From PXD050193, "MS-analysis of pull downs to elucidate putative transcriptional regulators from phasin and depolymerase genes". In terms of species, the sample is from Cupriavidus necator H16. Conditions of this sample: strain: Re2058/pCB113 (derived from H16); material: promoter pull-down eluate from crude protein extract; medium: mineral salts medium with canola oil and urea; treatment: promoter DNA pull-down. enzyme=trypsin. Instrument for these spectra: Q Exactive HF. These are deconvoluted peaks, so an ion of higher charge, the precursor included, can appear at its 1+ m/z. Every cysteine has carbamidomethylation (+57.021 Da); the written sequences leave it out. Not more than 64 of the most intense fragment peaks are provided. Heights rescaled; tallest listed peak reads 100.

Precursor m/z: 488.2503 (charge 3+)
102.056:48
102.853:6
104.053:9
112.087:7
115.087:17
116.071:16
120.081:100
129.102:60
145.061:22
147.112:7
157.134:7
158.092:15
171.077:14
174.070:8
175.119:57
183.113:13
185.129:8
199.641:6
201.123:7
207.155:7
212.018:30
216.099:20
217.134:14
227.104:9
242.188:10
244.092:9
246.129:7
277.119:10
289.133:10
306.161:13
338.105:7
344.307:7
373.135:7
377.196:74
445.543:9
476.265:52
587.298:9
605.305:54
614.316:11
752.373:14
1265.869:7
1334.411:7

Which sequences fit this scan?
LKENEPFEVAMR - 0.98

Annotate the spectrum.
102.056 = imm(E); 104.053 = imm(M); 112.087 = imm(R-NH3); 120.081 = imm(F); 158.092 = y1-NH3; 175.119 = y1; 216.099 = int(EN-CO); 227.104 = int(EP); 242.188 = b2; 244.092 = int(EN); 277.119 = int(FE); 289.133 = y2-NH3; 306.161 = y2; 373.135 = int(ENE); 377.196 = y3; 476.265 = y4; 587.298 = y5-H2O; 605.305 = y5; 614.316 = b5; 752.373 = y6